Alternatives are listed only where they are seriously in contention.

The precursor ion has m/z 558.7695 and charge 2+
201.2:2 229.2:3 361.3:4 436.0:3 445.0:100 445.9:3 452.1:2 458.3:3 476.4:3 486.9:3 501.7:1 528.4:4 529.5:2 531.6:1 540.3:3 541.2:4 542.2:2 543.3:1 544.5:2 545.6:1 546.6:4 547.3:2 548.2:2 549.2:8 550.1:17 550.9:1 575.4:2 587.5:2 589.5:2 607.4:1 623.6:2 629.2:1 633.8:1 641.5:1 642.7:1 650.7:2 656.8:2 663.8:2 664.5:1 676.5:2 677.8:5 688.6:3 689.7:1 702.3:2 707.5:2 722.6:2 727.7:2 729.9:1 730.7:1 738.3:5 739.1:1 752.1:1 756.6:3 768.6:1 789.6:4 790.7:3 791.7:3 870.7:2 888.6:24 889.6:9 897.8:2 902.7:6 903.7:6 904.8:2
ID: DLPDSIDWR
Probability correct: 0.99
Molecular formula: C49H73N13O17
Calculated mass: 1115.5247 Da
Explained intensity: 60%
Cleavages seen: 5 of 8
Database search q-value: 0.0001
Observed mass: 1115.524 Da
Stretches of unproven order: D1-L2, D4-S5, W8-R9
Peak labels: y2 = 361.3, y3 = 476.4, y4 = 589.5, y6 = 791.7, y7 = 888.6, y7(2+) = 445.0, b2 = 229.2, b5 = 528.4, b7 = 756.6, y3-18 = 458.3, b6-18 = 623.6, a2 = 201.2, precursor-18(2+) = 550.1, y7 isotope = 889.6

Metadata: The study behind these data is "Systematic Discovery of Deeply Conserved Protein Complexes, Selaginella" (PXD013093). Sample origin: Selaginella moellendorffii. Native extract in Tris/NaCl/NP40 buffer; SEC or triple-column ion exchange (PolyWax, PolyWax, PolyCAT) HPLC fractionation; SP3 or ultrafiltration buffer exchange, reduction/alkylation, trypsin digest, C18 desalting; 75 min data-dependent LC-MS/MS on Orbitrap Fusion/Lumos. Recorded for this sample: run type: fraction series; material: green tissue; extract: native protein extract, size exclusion chromatography; fraction: SEC fraction 20. The proteins were cleaved with trypsin. Analysis was carried out on Orbitrap Fusion Lumos. Fragment masses are of low resolution, good to about 0.5 m/z.